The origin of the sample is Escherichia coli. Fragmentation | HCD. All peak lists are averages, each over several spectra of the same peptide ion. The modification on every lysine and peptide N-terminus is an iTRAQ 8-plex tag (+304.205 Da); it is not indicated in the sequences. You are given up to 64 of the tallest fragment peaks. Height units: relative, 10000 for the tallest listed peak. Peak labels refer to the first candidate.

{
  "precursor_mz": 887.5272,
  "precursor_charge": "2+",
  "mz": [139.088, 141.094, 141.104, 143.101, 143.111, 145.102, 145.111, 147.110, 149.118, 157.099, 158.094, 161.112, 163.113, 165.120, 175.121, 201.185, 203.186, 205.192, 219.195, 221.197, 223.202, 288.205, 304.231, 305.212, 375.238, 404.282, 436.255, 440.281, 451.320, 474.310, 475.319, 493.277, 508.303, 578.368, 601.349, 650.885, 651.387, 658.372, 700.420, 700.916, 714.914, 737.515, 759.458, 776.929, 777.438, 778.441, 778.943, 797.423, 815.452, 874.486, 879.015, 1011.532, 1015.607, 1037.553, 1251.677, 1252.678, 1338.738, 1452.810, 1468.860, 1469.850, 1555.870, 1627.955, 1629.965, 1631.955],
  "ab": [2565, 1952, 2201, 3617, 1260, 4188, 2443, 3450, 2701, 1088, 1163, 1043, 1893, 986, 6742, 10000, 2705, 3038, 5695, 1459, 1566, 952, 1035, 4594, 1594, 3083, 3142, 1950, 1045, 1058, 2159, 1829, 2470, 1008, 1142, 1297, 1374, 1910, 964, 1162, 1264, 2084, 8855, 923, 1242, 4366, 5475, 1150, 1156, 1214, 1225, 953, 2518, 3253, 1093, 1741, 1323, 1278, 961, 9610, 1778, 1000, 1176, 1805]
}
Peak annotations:
175.121	y1
288.205	y2
375.238	y3
474.310	y4
759.458	y6
874.486	y7
1037.553	y8
737.515	b1
1015.607	b3
601.349	b4²⁺
650.885	b5²⁺
700.420	b6²⁺
158.094	y1-NH3
1468.860	b7-H2O
1469.850	b7-NH3
879.015	precursor-NH3²⁺
305.212	cleaved tag
651.387	b5²⁺ iso1
700.916	b6²⁺ iso1
Top hit: KYDWVVSLR
How sure: secure, 99%
Modified residues: only the fixed ones
Formula: C69[13C]14H132N20[15N]2O20
Monoisotopic mass: 1773.0399 Da
Protein's organism: Escherichia coli